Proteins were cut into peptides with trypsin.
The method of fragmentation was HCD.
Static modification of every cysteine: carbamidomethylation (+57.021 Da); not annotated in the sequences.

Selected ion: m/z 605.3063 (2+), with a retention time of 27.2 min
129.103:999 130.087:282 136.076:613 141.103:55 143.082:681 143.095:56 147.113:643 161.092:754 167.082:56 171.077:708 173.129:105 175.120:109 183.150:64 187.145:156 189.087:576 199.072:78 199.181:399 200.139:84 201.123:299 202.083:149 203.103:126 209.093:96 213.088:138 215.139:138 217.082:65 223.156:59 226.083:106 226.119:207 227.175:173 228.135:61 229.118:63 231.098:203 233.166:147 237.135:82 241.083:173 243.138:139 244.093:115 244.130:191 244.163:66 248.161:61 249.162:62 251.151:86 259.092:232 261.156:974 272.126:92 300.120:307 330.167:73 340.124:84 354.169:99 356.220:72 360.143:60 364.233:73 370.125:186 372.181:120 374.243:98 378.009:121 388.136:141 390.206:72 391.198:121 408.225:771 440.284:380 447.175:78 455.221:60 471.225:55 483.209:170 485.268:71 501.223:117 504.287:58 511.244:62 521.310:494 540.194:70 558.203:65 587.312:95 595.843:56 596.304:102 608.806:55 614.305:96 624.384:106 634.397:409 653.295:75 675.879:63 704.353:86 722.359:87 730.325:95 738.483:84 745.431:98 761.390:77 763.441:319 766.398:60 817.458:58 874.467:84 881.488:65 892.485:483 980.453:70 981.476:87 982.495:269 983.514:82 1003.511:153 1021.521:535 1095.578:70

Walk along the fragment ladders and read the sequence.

The precursor ion (m/z 605.3063, charge 2+) has a neutral mass of 1208.598 Da.

Beginning at water plus a proton (19.018), read the y ions from the C-terminus:
y1 147.113: +128.095 = K
y2 261.156: +114.043 = N
y3 408.225: +147.069 = F
y4 521.310: +113.085 = L/I
y5 634.397: +113.087 = L/I
y6 763.441: +129.044 = E
y7 892.485: +129.044 = E
y8 1021.521: +129.036 = E
From the final y ion to the full peptide (MH+): 188.08 = a mass that would fit S + T

b ions, from the N-terminus, starting at a proton (1.007):
b2 189.087: +188.080 = a mass that would fit G + M, or S + T
b4 447.175: +258.088 = tentatively E + E

These singly charged ions give only part of the sequence: [188.080 Da]EEELLFNK. Leu and Ile weigh the same, so both are written L.

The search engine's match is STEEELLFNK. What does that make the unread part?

188.080 Da is ST, whose residues add up to 188.080.
The peptide's calculated mass is 1208.592 Da.

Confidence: firm, 99%
Ions assigned:
129.103	y1-18
261.156	y2
408.225	y3
161.092	a2
171.077	b2-18
147.113	y1
189.087	b2
1021.521	y8
521.310	y4
892.485	y7
634.397	y5
199.181	internal LL-28
763.441	y6
300.120	b3-18
130.087	y1-17
259.092	internal EE
231.098	internal TE
244.130	y2-17
370.125	internal EEE-18
227.175	internal LL
241.083	internal EE-18
1003.511	y8-18
388.136	internal EEE
213.088	internal TE-18
203.103	internal TE-28
391.198	y3-17
501.223	internal EEEL
596.304	prec-18^2+
374.243	internal LLF
745.431	y6-18
874.467	y7-18
447.175	b4
356.220	internal ELL
558.203	b5-18
360.143	internal TEE
504.287	y4-17